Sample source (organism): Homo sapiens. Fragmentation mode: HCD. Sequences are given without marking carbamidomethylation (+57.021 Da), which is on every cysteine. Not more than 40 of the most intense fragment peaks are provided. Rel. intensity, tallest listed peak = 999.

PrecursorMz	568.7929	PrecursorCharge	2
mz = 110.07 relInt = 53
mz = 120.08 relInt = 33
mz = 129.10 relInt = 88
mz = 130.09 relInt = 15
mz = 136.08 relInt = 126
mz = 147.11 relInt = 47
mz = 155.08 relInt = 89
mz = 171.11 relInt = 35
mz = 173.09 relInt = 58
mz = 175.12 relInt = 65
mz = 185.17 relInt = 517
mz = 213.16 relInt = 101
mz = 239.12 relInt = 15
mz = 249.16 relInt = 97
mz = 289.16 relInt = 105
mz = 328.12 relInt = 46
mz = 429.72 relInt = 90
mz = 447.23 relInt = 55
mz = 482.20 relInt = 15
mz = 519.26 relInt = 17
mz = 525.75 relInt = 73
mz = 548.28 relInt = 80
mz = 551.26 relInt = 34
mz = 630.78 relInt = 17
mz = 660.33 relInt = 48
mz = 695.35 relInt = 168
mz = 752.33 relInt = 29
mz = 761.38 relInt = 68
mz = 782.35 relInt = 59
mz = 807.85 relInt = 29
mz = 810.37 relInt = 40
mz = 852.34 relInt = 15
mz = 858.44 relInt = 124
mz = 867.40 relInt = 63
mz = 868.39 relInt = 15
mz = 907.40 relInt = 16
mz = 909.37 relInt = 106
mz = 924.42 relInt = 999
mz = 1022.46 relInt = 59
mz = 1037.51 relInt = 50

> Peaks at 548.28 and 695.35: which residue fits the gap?
The distance between the peaks is 147.07, which fits the residue mass of phenylalanine (F), 147.07.

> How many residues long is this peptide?
11 residues in total.

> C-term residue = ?
The residue is arginine (R).

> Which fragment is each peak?
* 924.42 = y_9
* 185.17 = a_2
* 695.35 = y_6
* 213.16 = b_2
* 548.28 = y_5
* 175.12 = y_1
* 867.40 = y_8
* 447.23 = y_4
* 1037.51 = y_10
* 810.37 = y_7
* 171.11 = internal IG
* 120.08 = imm F
* 519.26 = y_10^2
* 907.40 = y_9-NH3

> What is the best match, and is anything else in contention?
{"VIGGN[Deamidated]FTGSQR": "secure, 99%"}